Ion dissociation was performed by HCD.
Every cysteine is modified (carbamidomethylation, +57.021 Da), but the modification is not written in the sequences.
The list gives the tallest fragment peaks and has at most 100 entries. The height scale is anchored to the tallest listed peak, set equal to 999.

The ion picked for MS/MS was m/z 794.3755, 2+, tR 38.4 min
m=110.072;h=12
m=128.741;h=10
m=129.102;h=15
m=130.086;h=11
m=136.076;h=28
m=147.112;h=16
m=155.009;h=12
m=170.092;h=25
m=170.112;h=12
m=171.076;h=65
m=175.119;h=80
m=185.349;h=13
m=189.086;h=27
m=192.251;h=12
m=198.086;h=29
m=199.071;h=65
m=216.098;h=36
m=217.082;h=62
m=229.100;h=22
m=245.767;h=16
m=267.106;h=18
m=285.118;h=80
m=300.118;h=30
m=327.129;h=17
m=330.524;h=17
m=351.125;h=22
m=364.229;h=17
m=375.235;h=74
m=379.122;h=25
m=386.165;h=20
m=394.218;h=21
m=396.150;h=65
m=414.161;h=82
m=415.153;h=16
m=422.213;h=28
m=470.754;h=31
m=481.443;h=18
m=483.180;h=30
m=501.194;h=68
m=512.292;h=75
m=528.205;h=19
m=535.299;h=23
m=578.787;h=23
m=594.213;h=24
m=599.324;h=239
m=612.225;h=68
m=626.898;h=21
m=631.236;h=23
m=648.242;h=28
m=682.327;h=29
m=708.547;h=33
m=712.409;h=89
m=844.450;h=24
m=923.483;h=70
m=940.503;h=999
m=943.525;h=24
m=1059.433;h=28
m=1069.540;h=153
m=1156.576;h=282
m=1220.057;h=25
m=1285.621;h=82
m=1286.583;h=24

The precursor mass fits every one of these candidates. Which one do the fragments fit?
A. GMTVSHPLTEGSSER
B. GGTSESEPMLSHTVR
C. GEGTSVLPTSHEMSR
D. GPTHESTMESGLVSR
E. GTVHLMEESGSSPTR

B
Counting the matched b and y ions gives 1 for A, 13 for B, 3 for C, 1 for D and 1 for E.

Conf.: 99%
Fragment assignments:
y1	175.119
y3	375.235
y4	512.292
y5	599.324
y6	712.409
y8	940.503
y8^2	470.754
y9	1069.540
y10	1156.576
y10^2	578.787
y11	1285.621
b3	216.098
b7	648.242
y8-17	923.483
b3-18	198.086
b4-18	285.118
b5-18	414.161
b6-18	501.194
internal-TS-18	171.076
internal-TS	189.086
internal-SE-18	199.071
internal-SE	217.082
internal-PM	229.100
imm H	110.072